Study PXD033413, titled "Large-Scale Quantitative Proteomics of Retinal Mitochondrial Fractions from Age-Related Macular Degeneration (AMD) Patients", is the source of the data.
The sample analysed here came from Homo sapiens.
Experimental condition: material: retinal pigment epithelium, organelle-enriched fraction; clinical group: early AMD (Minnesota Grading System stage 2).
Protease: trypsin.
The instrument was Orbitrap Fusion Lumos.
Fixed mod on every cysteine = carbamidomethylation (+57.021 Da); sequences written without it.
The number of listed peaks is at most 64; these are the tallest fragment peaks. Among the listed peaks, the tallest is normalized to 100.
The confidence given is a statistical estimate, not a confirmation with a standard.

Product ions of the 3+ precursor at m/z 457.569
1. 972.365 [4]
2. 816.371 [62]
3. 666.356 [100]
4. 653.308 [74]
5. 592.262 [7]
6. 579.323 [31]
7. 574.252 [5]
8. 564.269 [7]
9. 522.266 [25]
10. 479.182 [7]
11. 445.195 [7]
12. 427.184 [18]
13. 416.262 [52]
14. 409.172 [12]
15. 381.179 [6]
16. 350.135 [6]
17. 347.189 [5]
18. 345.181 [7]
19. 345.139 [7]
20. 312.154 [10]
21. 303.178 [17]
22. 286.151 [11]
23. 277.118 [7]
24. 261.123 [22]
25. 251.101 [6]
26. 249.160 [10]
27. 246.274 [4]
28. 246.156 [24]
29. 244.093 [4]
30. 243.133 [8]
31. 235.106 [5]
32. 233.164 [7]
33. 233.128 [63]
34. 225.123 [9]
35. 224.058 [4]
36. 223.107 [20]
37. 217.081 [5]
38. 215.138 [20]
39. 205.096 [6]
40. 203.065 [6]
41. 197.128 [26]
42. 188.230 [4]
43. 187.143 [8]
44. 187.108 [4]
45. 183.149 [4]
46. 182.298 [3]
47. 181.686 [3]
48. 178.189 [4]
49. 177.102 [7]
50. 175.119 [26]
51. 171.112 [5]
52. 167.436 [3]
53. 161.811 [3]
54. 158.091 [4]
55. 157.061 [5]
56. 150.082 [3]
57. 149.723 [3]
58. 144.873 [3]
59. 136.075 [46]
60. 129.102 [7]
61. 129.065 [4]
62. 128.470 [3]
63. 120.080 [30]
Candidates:
#1 ELSDFISYLQR - 99%
PTMs: none | Chemical formula: C62H95N15O20 | Monoisotopic mass: 1369.6878 Da | Explained intensity: 49% | Bonds covered: 8 of 10 | Protein: Protein disulfide-isomerase A3 (PDIA3, P30101) | Residues: 472-482 | Order taken from the database: E1-L2, S3-D4
Peak labels: 666.356 (y(5)) | 416.262 (y(3)) | 136.075 (immonium Y) | 579.323 (y(4)) | 120.080 (immonium F) | 175.119 (y(1)) | 223.107 (int SY-CO) | 215.138 (a(2)) | 427.184 (b(4)-H2O) | 303.178 (y(2)) | 286.151 (y(2)-NH3) | 312.154 (b(3)-H2O) | 225.123 (b(2)-H2O) | 243.133 (b(2)) | 564.269 (a(5)) | 445.195 (b(4)) | 592.262 (b(5)) | 350.135 (int SDF) | 251.101 (int SY) | 203.065 (int SD) | 574.252 (b(5)-H2O) | 158.091 (y(1)-NH3)